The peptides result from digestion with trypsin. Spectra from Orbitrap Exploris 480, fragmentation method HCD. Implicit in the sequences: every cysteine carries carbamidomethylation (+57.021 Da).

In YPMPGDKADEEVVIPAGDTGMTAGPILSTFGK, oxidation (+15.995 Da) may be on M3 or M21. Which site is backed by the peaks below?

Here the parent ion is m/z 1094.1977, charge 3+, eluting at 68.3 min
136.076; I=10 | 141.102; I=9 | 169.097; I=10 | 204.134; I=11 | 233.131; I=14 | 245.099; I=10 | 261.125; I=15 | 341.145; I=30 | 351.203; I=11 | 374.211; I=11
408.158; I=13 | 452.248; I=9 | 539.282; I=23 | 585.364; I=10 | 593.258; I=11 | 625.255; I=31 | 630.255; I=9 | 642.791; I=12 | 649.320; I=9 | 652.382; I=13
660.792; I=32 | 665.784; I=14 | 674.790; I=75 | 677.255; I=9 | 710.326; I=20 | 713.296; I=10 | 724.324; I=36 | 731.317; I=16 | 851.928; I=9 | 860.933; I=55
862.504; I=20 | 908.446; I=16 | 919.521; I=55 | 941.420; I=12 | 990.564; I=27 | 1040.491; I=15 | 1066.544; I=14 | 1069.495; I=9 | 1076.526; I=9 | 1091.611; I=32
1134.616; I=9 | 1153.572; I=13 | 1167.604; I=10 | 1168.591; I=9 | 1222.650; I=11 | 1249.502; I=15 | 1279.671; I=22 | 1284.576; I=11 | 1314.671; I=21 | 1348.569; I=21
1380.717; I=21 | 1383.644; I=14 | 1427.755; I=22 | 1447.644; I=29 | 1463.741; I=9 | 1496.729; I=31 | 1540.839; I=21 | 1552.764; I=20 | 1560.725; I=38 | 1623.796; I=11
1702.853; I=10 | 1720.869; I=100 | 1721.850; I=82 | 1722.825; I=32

When tested against b12(2+) at 674.790, y18(2+) at 860.933 and y18 at 1720.869, the placement at M3 holds and the placement at M21 does not. Result: site M3, YPM[Oxidation]PGDKADEEVVIPAGDTGMTAGPILSTFGK.

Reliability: 99%
Fragment assignments:
y2	204.13
y3	351.20
y4	452.25
y5	539.28
y8	862.50
y9	919.52
y10	990.56
y11	1091.61
y12	1222.65
y13	1279.67
y14	1380.72
y16	1552.76
y17	1623.80
y18	1720.87
y18(2+)	860.93
b2	261.13
b3	408.16
b6	677.26
b11	1249.50
b11(2+)	625.26
b12	1348.57
b12(2+)	674.79
b13	1447.64
b13(2+)	724.32
b14	1560.73
y18-H2O	1702.85
y18-H2O(2+)	851.93
b12-CH4SO	1284.58
b12-H2O(2+)	665.78
b13-CH4SO	1383.64
b14-CH4SO	1496.73
a2	233.13
int. PA-CO	141.10
int. PA	169.10
int. PAGD	341.15
imm. Y	136.08